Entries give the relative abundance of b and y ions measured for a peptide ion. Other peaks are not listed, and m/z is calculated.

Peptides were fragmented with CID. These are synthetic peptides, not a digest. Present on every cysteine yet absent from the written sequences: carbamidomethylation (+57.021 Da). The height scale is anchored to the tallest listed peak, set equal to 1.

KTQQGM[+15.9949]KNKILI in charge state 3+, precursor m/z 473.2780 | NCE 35
132.102 0.001 y1 | 230.150 0.031 b2 | 243.637 0.006 b4++ | 243.686 0.006 y4++ | 245.186 0.151 y2 | 272.148 0.020 b5++ | 300.708 0.006 y5++ | 345.666 0.009 b6++ |
358.208 0.030 b3 | 358.270 0.030 y3 | 364.755 0.021 y6++ | 409.713 0.050 b7++ | 438.273 0.006 y7++ | 486.267 0.030 b4 | 486.365 0.030 y4 | 530.782 0.160 b9++ |
530.813 0.160 y9++ | 543.289 0.023 b5 | 587.324 0.504 b10++ | 594.842 0.083 y10++ | 600.408 0.069 y5 | 643.866 0.597 b11++ | 645.366 1.000 y11++ | 690.324 0.022 b6 |
728.503 0.034 y6 | 818.419 0.013 b7 | 875.538 0.001 y7 | 932.462 0.011 b8 | 932.560 0.011 y8 | 1060.557 0.002 b9 | 1060.618 0.002 y9

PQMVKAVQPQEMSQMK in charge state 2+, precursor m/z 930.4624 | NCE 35
278.153 0.009 y2 | 357.159 0.152 b3 | 406.212 0.009 y3 | 441.747 0.002 b8++ | 456.228 0.214 b4 | 490.273 0.003 b9++ | 493.244 0.069 y4 | 554.303 0.003 b10++ |
584.323 0.124 b5 | 603.286 0.004 y10++ | 618.824 0.004 b11++ | 624.284 0.089 y5 | 655.360 0.121 b6 | 684.344 0.020 b12++ | 702.852 0.037 y12++ | 727.860 0.014 b13++ |
752.387 0.059 y13++ | 753.327 0.061 y6 | 754.428 0.418 b7 | 791.889 0.050 b14++ | 817.907 0.206 y14++ | 857.410 0.086 b15++ | 881.386 0.064 y7 | 881.936 0.064 y15++ |
882.487 0.677 b8 | 978.438 1.000 y8 | 979.539 0.441 b9 | 1106.497 0.328 y9 | 1107.598 0.183 b10 | 1205.565 0.364 y10 | 1236.641 0.072 b11 | 1276.602 0.606 y11 |
1367.681 0.069 b12 | 1404.697 0.275 y12 | 1454.713 0.031 b13 | 1503.766 0.075 y13 | 1582.772 0.033 b14 | 1634.806 0.039 y14 | 1713.812 0.007 b15 | 1762.865 0.001 y15

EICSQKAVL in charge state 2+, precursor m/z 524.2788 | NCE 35
231.170 0.090 y2 | 243.134 0.039 b2 | 302.207 0.011 y3 | 323.200 0.007 y6++ | 373.679 0.007 b6++ | 403.165 0.100 b3 | 403.215 0.100 y7++ | 409.197 0.140 b7++ |
430.302 0.062 y4 | 458.731 1.000 b8++ | 490.197 0.015 b4 | 558.361 0.023 y5 | 618.255 0.021 b5 | 645.393 0.078 y6 | 746.350 0.017 b6 | 805.424 0.104 y7 |
817.387 0.182 b7 | 916.456 0.232 b8

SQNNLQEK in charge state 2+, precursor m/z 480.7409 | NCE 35
147.113 0.028 y1 | 216.098 0.291 b2 | 259.153 0.008 y4++ | 276.155 0.102 y2 | 316.174 0.007 y5++ | 330.141 0.027 b3 | 373.196 0.010 y6++ | 404.214 0.143 y3 |
437.225 0.088 y7++ | 444.184 0.058 b4 | 517.298 0.106 y4 | 557.268 0.096 b5 | 631.341 0.155 y5 | 685.326 0.046 b6 | 745.384 1.000 y6 | 814.369 0.091 b7 |
873.442 0.002 y7

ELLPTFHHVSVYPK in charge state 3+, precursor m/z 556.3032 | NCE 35
204.118 0.001 y3++ | 243.134 0.024 b2 | 244.166 0.008 y2 | 297.168 0.002 y5++ | 346.703 0.006 y6++ | 356.218 0.016 b3 | 407.229 0.007 y3 | 415.232 0.016 y7++ |
419.727 0.001 b7++ | 453.271 0.003 b4 | 483.761 0.026 y8++ | 488.256 0.004 b8++ | 506.297 0.007 y4 | 537.790 0.023 b9++ | 557.296 0.008 y9++ | 581.306 0.001 b10++ |
593.329 0.055 y5 | 607.819 0.063 y10++ | 630.840 0.001 b11++ | 656.346 1.000 y11++ | 692.398 0.012 y6 | 701.387 0.001 b6 | 712.888 0.132 y12++ | 769.430 0.003 y13++ |
829.457 0.007 y7 | 838.446 0.004 b7 | 966.516 0.002 y8 | 975.505 0.001 b8 | 1161.605 0.001 b10

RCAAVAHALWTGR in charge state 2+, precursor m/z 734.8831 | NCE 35
232.140 0.060 y2 | 315.163 0.048 b6++ | 317.139 0.082 b2 | 333.188 0.150 y3 | 352.198 0.036 y6++ | 383.693 0.409 b7++ | 388.176 0.127 b3 | 419.211 0.927 b8++ |
456.246 0.044 y8++ | 459.213 0.191 b4 | 475.753 0.577 b9++ | 519.267 0.327 y4 | 541.299 0.154 y10++ | 558.282 0.265 b5 | 568.793 0.289 b10++ | 576.817 0.073 y11++ |
619.317 0.351 b11++ | 629.319 0.695 b6 | 632.352 0.249 y5 | 647.827 0.209 b12++ | 656.833 0.279 y12++ | 703.389 1.000 y6 | 766.378 0.419 b7 | 837.415 0.403 b8 |
840.448 0.406 y7 | 911.485 0.502 y8 | 950.499 0.604 b9 | 1010.553 0.308 y9 | 1081.590 0.305 y10 | 1136.578 0.182 b10 | 1152.627 0.636 y11 | 1237.626 0.057 b11 |
1294.647 0.324 b12 | 1312.658 0.868 y12

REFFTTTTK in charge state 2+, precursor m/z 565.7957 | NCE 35
225.632 0.001 y4++ | 248.160 0.431 y2 | 276.155 0.001 y5++ | 286.151 0.090 b2 | 290.648 0.001 b4++ | 341.171 0.034 b5++ | 349.208 0.258 y3 | 391.695 0.002 b6++ |
433.219 0.242 b3 | 442.219 0.005 b7++ | 450.256 0.201 y4 | 492.743 0.017 b8++ | 551.304 0.144 y5 | 580.288 0.301 b4 | 681.336 0.427 b5 | 698.372 0.100 y6 |
782.383 0.614 b6 | 845.440 0.165 y7 | 883.431 0.962 b7 | 974.483 0.167 y8 | 984.479 1.000 b8

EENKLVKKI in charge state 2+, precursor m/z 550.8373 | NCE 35
244.184 0.019 y4++ | 259.092 0.022 b2 | 260.197 0.306 y2 | 357.195 0.010 b6++ | 388.292 0.196 y3 | 421.795 0.287 y7++ | 485.290 1.000 b8++ | 486.316 0.211 y8++ |
487.360 0.157 y4 | 501.230 0.050 b4 | 600.444 0.111 y5 | 614.314 0.037 b5 | 713.383 0.163 b6 | 728.539 0.051 y6 | 841.478 0.205 b7 | 842.582 0.157 y7 |
969.573 0.054 b8 | 971.625 0.010 y8

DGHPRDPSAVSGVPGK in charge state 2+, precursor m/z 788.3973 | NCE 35
301.187 0.454 y3 | 310.115 0.050 b3 | 400.255 0.017 y4 | 401.227 0.015 y9++ | 457.277 0.036 y5 | 467.212 0.015 b9++ | 507.267 0.021 y11++ | 516.747 0.030 b10++ |
544.309 0.121 y6 | 560.263 0.044 b11++ | 563.268 0.122 b5 | 588.773 0.231 b12++ | 633.844 0.102 y13++ | 638.307 0.153 b13++ | 643.377 0.037 y7 | 678.295 0.443 b6 |
686.834 0.077 b14++ | 702.373 0.091 y14++ | 714.414 0.064 y8 | 715.345 0.078 b15++ | 730.884 0.863 y15++ | 775.348 0.028 b7 | 801.446 0.004 y9 | 862.380 0.015 b8 |
898.499 0.397 y10 | 933.417 0.050 b9 | 1013.526 0.027 y11 | 1032.486 0.099 b10 | 1119.518 0.025 b11 | 1169.627 0.022 y12 | 1176.539 0.078 b12 | 1266.680 0.075 y13 |
1275.608 1.000 b13 | 1372.660 0.003 b14 | 1429.682 0.005 b15

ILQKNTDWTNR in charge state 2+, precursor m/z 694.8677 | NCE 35
227.175 0.044 b2 | 289.162 0.030 y2 | 346.162 0.002 y5++ | 349.713 0.001 b6++ | 355.234 0.122 b3 | 390.210 0.085 y3 | 407.227 0.003 b7++ | 483.329 0.034 b4 |
500.267 0.013 b8++ | 517.754 0.116 y8++ | 576.289 1.000 y4 | 581.784 0.255 y9++ | 597.372 0.092 b5 | 607.812 0.004 b10++ | 638.326 0.301 y10++ | 691.316 0.001 y5 |
698.420 0.003 b6 | 792.363 0.198 y6 | 813.446 0.460 b7 | 906.406 0.712 y7 | 999.526 0.043 b8 | 1034.501 0.320 y8 | 1100.573 0.016 b9 | 1162.560 0.095 y9 |
1214.616 0.023 b10

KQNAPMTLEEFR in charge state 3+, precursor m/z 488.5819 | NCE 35
175.119 0.105 y1 | 186.106 0.007 b3++ | 226.119 0.019 y3++ | 257.161 0.016 b2 | 270.150 0.148 b5++ | 290.640 0.035 y4++ | 322.187 0.252 y2 | 335.671 0.039 b6++ |
347.182 0.288 y5++ | 371.204 0.048 b3 | 386.195 0.201 b7++ | 397.706 0.303 y6++ | 442.241 0.538 b4 | 442.737 0.538 b8++ | 451.230 0.395 y3 | 463.226 0.071 y7++ |
507.258 0.266 b9++ | 511.752 0.175 y8++ | 539.294 0.068 b5 | 547.271 0.020 y9++ | 571.779 0.311 b10++ | 580.273 1.000 y4 | 604.292 0.036 y10++ | 645.313 0.082 b11++ |
668.322 0.096 y11++ | 670.334 0.172 b6 | 693.357 0.331 y5 | 771.382 0.168 b7 | 794.404 0.112 y6 | 884.466 0.025 b8 | 925.445 0.004 y7 | 1022.498 0.004 y8

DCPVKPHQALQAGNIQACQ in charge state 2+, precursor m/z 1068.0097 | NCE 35
307.107 0.001 y2 | 373.118 0.004 b3 | 378.144 0.014 y3 | 472.186 0.067 b4 | 506.203 0.074 y4 | 517.248 0.007 b9++ | 600.281 0.021 b5 | 619.287 0.033 y5 |
673.338 0.008 b12++ | 697.334 0.003 b6 | 701.848 0.013 b13++ | 719.846 0.018 y13++ | 733.330 0.038 y6 | 758.870 0.033 b14++ | 790.351 0.073 y7 | 815.412 0.059 b15++ |
832.420 0.126 y15++ | 834.393 0.058 b7 | 861.388 0.127 y8 | 879.441 0.168 b16++ | 881.954 0.018 y16++ | 914.960 0.175 b17++ | 930.481 0.364 y17++ | 962.451 0.074 b8 |
989.447 0.131 y9 | 994.975 0.323 b18++ | 1010.496 1.000 y18++ | 1033.488 0.073 b9 | 1102.531 0.049 y10 | 1146.572 0.139 b10 | 1173.568 0.057 y11 | 1274.631 0.166 b11 |
1301.627 0.047 y12 | 1345.668 0.147 b12 | 1402.690 0.037 b13 | 1438.686 0.028 y13 | 1516.733 0.067 b14 | 1535.738 0.259 y14 | 1629.817 0.181 b15 | 1663.833 0.048 y15 |
1757.875 0.039 b16 | 1828.912 0.020 b17 | 1859.954 0.002 y17

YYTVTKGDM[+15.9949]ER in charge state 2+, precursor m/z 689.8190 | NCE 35
304.162 0.015 y2 | 327.134 0.221 b2 | 376.174 0.034 y6++ | 426.698 0.088 y7++ | 428.182 0.245 b3 | 451.197 0.286 y3 | 476.232 0.111 y8++ | 526.756 0.833 y9++ |
538.242 0.003 b9++ | 566.224 0.086 y4 | 608.287 0.206 y10++ | 623.245 1.000 y5 | 628.298 0.076 b5 | 751.340 0.428 y6 | 756.393 0.065 b6 | 813.414 0.036 b7 |
852.388 0.870 y7 | 928.441 0.335 b8 | 951.456 0.323 y8 | 1052.504 0.374 y9 | 1075.476 0.009 b9 | 1204.519 0.073 b10 | 1215.567 0.006 y10